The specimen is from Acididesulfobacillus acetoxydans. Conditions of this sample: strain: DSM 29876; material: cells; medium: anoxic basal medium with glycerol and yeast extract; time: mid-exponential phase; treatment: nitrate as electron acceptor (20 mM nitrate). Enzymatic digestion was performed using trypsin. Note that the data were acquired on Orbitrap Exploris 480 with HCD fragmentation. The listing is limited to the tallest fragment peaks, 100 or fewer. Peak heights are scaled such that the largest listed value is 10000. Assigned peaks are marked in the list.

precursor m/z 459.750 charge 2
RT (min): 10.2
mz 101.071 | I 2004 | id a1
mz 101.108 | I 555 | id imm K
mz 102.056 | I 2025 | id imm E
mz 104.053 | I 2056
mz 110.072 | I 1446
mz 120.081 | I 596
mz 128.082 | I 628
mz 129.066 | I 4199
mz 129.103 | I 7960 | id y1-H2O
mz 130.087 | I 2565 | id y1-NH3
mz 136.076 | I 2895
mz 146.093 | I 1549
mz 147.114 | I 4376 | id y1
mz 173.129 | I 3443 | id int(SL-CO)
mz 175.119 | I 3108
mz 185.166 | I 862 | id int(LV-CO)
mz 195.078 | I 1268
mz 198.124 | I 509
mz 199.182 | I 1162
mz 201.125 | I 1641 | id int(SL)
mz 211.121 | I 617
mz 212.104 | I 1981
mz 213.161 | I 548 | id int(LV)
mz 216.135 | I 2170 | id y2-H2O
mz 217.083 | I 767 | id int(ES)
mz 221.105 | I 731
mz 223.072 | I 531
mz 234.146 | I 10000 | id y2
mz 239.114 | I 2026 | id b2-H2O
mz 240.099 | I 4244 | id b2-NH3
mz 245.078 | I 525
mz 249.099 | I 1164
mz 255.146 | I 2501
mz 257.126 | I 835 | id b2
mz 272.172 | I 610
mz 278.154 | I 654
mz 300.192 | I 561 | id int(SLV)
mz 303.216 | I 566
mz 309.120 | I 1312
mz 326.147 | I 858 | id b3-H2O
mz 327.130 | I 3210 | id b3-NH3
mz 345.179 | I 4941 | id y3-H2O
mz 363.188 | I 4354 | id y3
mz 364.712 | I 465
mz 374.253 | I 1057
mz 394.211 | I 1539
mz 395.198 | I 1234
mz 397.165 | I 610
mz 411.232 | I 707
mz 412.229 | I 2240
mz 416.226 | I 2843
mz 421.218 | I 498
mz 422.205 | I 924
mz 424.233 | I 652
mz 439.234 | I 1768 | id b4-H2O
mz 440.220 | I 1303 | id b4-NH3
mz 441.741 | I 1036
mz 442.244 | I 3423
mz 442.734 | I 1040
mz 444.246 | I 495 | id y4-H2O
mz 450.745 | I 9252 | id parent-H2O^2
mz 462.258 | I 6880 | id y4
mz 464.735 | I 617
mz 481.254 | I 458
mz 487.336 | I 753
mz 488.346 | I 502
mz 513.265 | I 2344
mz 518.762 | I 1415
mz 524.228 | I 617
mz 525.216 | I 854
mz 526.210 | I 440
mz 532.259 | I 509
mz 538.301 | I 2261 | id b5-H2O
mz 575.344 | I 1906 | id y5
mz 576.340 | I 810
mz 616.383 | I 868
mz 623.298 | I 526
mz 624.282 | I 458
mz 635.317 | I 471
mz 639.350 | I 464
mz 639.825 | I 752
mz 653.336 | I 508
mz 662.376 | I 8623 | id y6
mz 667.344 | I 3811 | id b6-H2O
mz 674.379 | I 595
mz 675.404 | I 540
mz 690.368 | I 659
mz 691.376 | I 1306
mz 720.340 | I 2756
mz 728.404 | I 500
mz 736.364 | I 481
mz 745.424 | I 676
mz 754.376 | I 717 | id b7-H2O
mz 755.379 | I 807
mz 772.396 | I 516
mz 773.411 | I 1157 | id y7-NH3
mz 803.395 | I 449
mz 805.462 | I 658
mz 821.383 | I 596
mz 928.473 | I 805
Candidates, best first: {"QQSLVESK": 0.99}
Modified residues: none | Elemental formula: C38H67N11O15 | Matched intensity: 57% | Protein: CobQ/CobB/MinD/ParA nucleotide binding domain protein (DEACI_0223, A0A8S0X144) | Position in protein: 86-93 | Termini: one end was not made by the enzyme | Order not fixed by the main ion series: none